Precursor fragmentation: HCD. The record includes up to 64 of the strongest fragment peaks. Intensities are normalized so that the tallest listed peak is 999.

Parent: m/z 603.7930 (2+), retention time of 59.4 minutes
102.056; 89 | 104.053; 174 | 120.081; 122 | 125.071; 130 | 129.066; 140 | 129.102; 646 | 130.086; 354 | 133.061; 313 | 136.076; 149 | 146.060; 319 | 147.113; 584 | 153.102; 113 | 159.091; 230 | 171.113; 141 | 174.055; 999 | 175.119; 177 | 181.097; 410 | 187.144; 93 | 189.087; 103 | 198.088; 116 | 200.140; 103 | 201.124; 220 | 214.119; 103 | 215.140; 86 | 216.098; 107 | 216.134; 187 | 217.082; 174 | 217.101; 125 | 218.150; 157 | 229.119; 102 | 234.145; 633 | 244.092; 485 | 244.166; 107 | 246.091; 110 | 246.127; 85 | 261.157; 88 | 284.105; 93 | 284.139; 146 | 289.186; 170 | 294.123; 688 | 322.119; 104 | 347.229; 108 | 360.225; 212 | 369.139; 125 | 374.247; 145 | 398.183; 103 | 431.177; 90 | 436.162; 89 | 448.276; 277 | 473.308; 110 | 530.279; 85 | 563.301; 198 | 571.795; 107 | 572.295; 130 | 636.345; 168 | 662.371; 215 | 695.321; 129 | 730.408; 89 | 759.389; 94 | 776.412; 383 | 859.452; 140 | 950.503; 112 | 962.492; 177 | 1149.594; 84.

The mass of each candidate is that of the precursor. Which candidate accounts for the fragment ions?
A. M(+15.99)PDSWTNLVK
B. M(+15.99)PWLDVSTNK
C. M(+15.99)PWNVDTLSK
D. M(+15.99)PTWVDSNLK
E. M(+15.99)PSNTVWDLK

M(+15.99)PWNVDTLSK, choice C. Matched b and y ions by option: 4 for A, 6 for B, 10 for C, 3 for D and 3 for E.

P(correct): 99%
What each peak is:
104.053,M immonium
129.102,y1-18
130.086,y1-17
147.113,y1
159.091,W immonium
181.097,b2-64
216.134,y2-18
217.101,a2
234.145,y2
347.229,y3
398.183,internal-PWN
431.177,b3
448.276,y4
530.279,y9^2
563.301,y5
571.795,p-64^2
572.295,p-64^2 isotope
662.371,y6
759.389,y7-17
776.412,y7
962.492,y8